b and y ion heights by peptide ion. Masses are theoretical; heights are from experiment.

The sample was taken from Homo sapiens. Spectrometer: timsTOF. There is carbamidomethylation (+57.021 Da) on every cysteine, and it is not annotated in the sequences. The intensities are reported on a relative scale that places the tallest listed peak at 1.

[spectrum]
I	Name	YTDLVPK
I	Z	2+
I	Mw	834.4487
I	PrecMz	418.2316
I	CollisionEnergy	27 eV
244.166: 0.58 "y2"; 265.118: 0.34 "b2"; 343.234: 0.35 "y3"; 380.145: 0.44 "b3"; 456.318: 0.38 "y4"; 493.229: 0.22 "b4";
571.345: 0.69 "y5"; 672.393: 1.00 "y6"

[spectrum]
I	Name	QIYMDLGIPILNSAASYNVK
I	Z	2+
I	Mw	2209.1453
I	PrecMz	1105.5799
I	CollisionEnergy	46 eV
360.224: 0.29 "y3"; 405.213: 1.00 "b3"; 536.254: 0.94 "b4"; 752.394: 0.79 "y7"; 764.365: 0.97 "b6"; 821.386: 0.38 "b7";
934.470: 0.98 "b8"; 1031.523: 0.81 "b9"; 1276.690: 0.58 "y12"

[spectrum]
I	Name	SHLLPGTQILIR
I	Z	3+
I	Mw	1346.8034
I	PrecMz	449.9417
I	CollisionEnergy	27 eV
401.287: 0.52 "y3"; 449.279: 0.36 "y8++"; 474.269: 0.16 "b9++"; 514.371: 0.87 "y4"; 530.811: 0.43 "b10++"; 587.353: 0.54 "b11++";
642.430: 1.00 "y5"

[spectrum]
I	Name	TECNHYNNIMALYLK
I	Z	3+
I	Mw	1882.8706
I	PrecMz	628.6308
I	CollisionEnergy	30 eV
231.098: 0.22 "b2"; 260.197: 0.15 "y2"; 369.715: 0.13 "y6++"; 391.128: 0.28 "b3"; 423.260: 0.59 "y3"; 426.257: 0.22 "y7++";
460.172: 0.22 "b7++"; 483.278: 0.20 "y8++"; 505.171: 0.31 "b4"; 517.193: 0.46 "b8++"; 536.344: 0.35 "y4"; 573.735: 0.39 "b9++";
607.381: 0.31 "y5"; 621.831: 0.12 "y10++"; 639.255: 0.09 "b10++"; 642.230: 0.15 "b5"; 674.774: 0.13 "b11++"; 690.361: 0.09 "y11++";
738.422: 1.00 "y6"; 747.382: 0.10 "y12++"; 805.293: 0.23 "b6"; 812.848: 0.14 "b13++"; 827.397: 0.55 "y13++"; 851.506: 0.20 "y7";
891.919: 0.31 "y14++"; 919.336: 0.19 "b7"; 965.549: 0.04 "y8"; 1033.379: 0.62 "b8"; 1079.592: 0.10 "y9"; 1146.463: 0.12 "b9";
1242.655: 0.09 "y10"; 1277.504: 0.10 "b10"; 1348.541: 0.09 "b11"

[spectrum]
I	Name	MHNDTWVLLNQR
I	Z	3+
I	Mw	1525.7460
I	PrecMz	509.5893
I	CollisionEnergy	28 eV
269.107: 0.52 "b2"; 417.220: 0.87 "y3"; 530.305: 0.51 "y4"; 599.224: 0.90 "b5"; 643.389: 1.00 "y5"; 742.457: 0.88 "y6";
785.304: 0.59 "b6"; 884.372: 0.64 "b7"; 997.456: 0.60 "b8"

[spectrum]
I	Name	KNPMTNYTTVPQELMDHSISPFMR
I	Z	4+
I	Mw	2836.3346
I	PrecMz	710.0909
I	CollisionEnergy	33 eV
425.200: 0.83 "b7++"; 475.724: 0.56 "b8++"; 487.747: 0.50 "y8++"; 550.281: 0.29 "y4"; 572.286: 0.38 "b5"; 637.313: 0.35 "y5";
667.323: 0.40 "y11++"; 686.329: 0.27 "b6"; 688.337: 0.85 "b12++"; 750.397: 0.39 "y6"; 795.874: 0.42 "y13++"; 837.429: 0.31 "y7";
844.400: 1.00 "y14++"; 849.392: 0.26 "b7"; 932.434: 0.39 "b16++"; 944.458: 0.42 "y16++"; 1051.488: 0.18 "b9"; 1089.515: 0.25 "y9";
1133.535: 0.28 "y19++"; 1150.556: 0.52 "b10"

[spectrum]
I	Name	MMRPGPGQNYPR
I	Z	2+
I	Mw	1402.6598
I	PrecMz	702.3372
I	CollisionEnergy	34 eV
516.242: 0.14 "b4"; 573.264: 0.18 "b5"; 670.316: 0.50 "b6"; 677.337: 0.31 "y5"; 734.358: 0.36 "y6"; 831.411: 1.00 "y7";
888.432: 0.80 "y8"

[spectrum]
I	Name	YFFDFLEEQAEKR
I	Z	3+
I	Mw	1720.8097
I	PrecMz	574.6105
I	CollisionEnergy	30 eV
311.139: 0.65 "b2"; 501.764: 0.43 "y8++"; 503.294: 0.42 "y4"; 573.234: 0.45 "b4"; 575.299: 0.62 "y9++"; 631.352: 0.23 "y5";
632.812: 0.49 "y10++"; 706.346: 0.44 "y11++"; 760.395: 0.55 "y6"; 779.880: 0.93 "y12++"; 833.387: 0.23 "b6"; 889.437: 1.00 "y7";
1002.521: 0.35 "y8"; 1264.617: 0.52 "y10"

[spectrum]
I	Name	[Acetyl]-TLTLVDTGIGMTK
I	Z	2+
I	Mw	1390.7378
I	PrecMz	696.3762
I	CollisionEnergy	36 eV
248.160: 0.41 "y2"; 257.150: 0.72 "b2"; 358.197: 0.33 "b3"; 379.201: 0.31 "y3"; 436.222: 0.23 "y4"; 471.281: 0.47 "b4";
549.307: 0.23 "y5"; 570.350: 0.20 "b5"; 606.328: 0.44 "y6"; 685.377: 0.30 "b6"; 707.376: 0.42 "y7"; 786.424: 0.24 "b7";
822.403: 1.00 "y8"; 843.446: 0.13 "b8"; 921.471: 0.36 "y9"; 1013.551: 0.18 "b10"; 1034.555: 0.27 "y10"; 1135.603: 0.64 "y11"

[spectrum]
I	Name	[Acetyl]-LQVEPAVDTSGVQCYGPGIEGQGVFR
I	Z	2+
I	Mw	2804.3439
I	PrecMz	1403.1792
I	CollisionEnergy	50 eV
322.187: 0.53 "y2"; 663.357: 0.43 "y6"; 680.361: 0.62 "b6"; 779.430: 0.38 "b7"; 792.400: 0.35 "y7"; 995.504: 0.34 "b9";
1082.536: 0.28 "b10"; 1116.580: 0.57 "y11"; 1139.558: 1.00 "b11"; 1238.626: 0.43 "b12"

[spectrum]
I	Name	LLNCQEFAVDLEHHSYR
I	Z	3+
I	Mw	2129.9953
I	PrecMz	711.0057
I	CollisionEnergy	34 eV
227.175: 0.30 "b2"; 281.640: 0.66 "y4++"; 341.218: 0.35 "b3"; 425.214: 0.37 "y3"; 528.747: 0.71 "y8++"; 562.273: 0.35 "y4";
578.281: 0.61 "y9++"; 613.799: 0.47 "y10++"; 629.308: 0.52 "b5"; 687.333: 0.42 "y11++"; 699.332: 0.36 "y5"; 751.855: 0.35 "y12++";
758.350: 0.31 "b6"; 785.372: 0.32 "b13++"; 815.884: 0.45 "y13++"; 828.375: 0.18 "y6"; 895.899: 0.33 "y14++"; 897.417: 0.15 "b15++";
905.419: 0.26 "b7"; 941.459: 0.40 "y7"; 952.921: 1.00 "y15++"; 1009.463: 0.36 "y16++"; 1056.486: 0.40 "y8"; 1075.524: 0.43 "b9";
1155.554: 0.38 "y9"; 1502.702: 0.11 "y12"

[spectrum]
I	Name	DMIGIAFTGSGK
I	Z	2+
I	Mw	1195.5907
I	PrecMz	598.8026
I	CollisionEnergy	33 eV
291.166: 0.93 "y3"; 348.188: 0.54 "y4"; 360.159: 0.36 "b3"; 417.180: 0.22 "b4"; 449.235: 0.55 "y5"; 596.304: 0.35 "y6";
601.301: 0.35 "b6"; 667.341: 0.22 "y7"; 780.425: 0.23 "y8"; 837.446: 1.00 "y9"; 950.531: 0.44 "y10"

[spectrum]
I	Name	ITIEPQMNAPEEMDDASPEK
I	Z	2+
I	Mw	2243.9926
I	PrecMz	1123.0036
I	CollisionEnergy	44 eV
457.266: 0.64 "b4"; 761.331: 0.76 "y7"; 927.460: 0.98 "b8"; 998.498: 1.00 "b9"; 1247.510: 0.52 "y11"